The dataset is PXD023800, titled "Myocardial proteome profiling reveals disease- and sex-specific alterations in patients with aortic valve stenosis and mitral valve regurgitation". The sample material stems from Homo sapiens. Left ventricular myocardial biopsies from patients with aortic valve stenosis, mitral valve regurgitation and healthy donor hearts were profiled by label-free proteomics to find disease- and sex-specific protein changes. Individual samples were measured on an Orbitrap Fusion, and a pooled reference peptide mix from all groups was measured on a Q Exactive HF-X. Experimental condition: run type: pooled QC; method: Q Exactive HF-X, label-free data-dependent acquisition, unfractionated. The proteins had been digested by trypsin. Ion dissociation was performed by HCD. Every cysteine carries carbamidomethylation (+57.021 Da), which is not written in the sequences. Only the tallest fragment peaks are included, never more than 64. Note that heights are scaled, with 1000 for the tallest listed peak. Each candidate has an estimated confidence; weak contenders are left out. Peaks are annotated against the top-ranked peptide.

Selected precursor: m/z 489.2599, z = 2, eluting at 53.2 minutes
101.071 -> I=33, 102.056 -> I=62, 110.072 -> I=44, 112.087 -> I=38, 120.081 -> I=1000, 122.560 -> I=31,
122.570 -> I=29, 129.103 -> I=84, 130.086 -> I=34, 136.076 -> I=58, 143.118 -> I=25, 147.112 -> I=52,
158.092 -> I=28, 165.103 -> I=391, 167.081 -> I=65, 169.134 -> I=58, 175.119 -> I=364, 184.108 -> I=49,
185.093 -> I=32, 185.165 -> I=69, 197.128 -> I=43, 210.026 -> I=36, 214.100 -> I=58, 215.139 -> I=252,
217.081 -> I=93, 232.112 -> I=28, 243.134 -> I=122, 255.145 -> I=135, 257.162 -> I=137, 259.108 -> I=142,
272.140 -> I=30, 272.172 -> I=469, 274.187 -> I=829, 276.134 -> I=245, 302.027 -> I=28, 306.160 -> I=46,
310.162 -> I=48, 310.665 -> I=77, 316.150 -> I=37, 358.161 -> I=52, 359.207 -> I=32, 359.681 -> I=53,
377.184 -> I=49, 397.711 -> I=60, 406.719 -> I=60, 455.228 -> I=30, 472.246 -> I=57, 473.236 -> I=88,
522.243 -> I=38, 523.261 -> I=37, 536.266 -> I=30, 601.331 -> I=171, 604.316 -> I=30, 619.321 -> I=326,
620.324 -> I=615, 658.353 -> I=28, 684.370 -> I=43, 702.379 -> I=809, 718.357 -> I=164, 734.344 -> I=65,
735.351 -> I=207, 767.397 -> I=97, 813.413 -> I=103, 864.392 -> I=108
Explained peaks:
| m/z | ion |
|---|---|
| 175.12 | y1 +R |
| 272.17 | y2 +P |
| 601.33 | y5 +LSE |
| 702.38 | y6 +T |
| 276.13 | b2 +FQ |
| 377.18 | b3 +T |
| 158.09 | y1-NH3 |
| 255.15 | y2-NH3 |
| 684.37 | y6-H2O |
| 813.41 | y7-NH3 |
| 406.72 | y7-H2O²⁺ |
| 259.11 | b2-NH3 |
| 473.24 | b4-NH3 |
| 197.13 | TL-H2O internal |
| 215.14 | TL internal |
| 217.08 | SE internal |
| 101.07 | imm Q |
| 102.06 | imm E |
| 112.09 | imm R-NH3 |
| 120.08 | imm F |
Proposed sequence: FQTLSEPR [highly likely]
Modified residues: none
Precursor error: +7.6 ppm
Backbone bonds with an ion: 4 of 7
Protein match: Obscurin (OBSCN, Q5VST9)
Protein's organism: Homo sapiens